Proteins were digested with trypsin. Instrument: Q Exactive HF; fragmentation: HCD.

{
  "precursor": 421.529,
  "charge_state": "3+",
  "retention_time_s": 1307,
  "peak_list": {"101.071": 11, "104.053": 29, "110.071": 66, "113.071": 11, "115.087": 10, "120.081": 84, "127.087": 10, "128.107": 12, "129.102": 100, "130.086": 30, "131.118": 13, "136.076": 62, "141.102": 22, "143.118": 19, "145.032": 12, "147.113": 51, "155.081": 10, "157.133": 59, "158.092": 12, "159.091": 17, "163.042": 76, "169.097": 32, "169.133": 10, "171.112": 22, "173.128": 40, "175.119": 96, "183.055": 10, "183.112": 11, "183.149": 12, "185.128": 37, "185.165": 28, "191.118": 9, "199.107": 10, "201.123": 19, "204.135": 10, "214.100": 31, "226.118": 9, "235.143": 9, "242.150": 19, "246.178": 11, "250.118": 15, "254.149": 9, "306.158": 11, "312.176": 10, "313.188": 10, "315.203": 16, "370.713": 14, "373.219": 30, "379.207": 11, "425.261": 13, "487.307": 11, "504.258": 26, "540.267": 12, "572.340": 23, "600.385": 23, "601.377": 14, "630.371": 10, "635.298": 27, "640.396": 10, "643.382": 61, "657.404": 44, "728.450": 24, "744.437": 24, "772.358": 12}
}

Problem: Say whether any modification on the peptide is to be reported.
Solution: No.

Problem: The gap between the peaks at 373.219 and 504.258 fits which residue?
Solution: Gap: 131.039 | Match: methionine (M) | Residue mass: 131.040

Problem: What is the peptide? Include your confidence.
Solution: VNYNHMMPTR - very high

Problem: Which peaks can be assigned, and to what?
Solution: imm. M at 104.053; imm. H at 110.071; imm. Y at 136.076; y1-NH3 at 158.092; y1 at 175.119; y3 at 373.219; y4 at 504.258; y5 at 635.298; y6 at 772.358

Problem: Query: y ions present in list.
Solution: y1, y3, y4, y5 and y6.

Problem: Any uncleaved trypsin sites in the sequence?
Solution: Missed cleavages: none.

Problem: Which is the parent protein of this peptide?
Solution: 60S ribosomal protein L27 (PCOR1329_LOCUS39326, A0ABN9TIU4, Prorocentrum cordatum), residues 143 to 152; number of other genes with the same peptide: 3.

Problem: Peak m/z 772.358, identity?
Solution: m/z: 772.358 | Ion: y6 | Description: the last 6 residues (HMMPTR), charge 1+